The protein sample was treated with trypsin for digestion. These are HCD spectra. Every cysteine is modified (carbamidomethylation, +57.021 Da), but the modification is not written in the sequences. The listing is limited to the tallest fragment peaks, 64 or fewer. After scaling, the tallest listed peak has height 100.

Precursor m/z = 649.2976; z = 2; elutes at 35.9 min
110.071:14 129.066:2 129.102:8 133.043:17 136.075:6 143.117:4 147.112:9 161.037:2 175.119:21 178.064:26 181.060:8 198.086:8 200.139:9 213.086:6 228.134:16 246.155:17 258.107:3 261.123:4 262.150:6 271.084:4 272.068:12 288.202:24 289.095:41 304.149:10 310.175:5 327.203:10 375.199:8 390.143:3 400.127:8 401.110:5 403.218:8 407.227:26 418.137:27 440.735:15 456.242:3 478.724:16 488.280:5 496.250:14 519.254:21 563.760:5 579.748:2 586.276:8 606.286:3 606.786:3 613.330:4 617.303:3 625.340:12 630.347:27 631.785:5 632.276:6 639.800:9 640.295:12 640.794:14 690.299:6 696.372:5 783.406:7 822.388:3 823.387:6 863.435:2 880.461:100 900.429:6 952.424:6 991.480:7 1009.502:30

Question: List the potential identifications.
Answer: CQEPSAHLEAR
Match confidence: 99%

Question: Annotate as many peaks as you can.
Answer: [(110.071, "H immonium"), (133.043, "a1"), (175.119, "y1"), (246.155, "y2"), (258.107, "internal QE"), (271.084, "b2-H2O"), (272.068, "b2-NH3"), (289.095, "b2"), (375.199, "y3"), (390.143, "a3"), (400.127, "b3-H2O"), (401.110, "b3-NH3"), (418.137, "b3"), (440.735, "y8^2+"), (488.280, "y4"), (496.250, "y9-H2O^2+"), (625.340, "y5"), (640.295, "prec-H2O^2+"), (640.794, "prec-H2O^2+ M+1"), (696.372, "y6"), (783.406, "y7"), (863.435, "y8-NH3"), (880.461, "y8"), (1009.502, "y9")]

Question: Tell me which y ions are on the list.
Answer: y1, y2, y3, y4, y5, y6, y7, y8 and y9.